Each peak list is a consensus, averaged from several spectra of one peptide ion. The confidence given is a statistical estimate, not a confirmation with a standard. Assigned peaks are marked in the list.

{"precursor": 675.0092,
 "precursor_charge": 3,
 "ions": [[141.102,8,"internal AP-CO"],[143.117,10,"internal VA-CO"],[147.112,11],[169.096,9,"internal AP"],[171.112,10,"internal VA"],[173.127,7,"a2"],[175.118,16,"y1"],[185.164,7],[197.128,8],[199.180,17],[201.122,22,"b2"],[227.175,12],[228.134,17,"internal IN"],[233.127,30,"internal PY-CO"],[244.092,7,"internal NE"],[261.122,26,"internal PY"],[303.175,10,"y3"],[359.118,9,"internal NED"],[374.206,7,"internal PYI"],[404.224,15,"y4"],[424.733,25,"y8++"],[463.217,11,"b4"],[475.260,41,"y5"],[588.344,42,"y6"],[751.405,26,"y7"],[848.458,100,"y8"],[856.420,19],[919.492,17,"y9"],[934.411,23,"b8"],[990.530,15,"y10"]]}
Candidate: LSFDINEDVAAPYIATGAR (prob. 0.99)
PTMs: none | Explained intensity: 87% | Bonds covered: 12 of 18 | Organism: Escherichia coli

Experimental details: Species sampled: Escherichia coli. Ion dissociation was performed by HCD.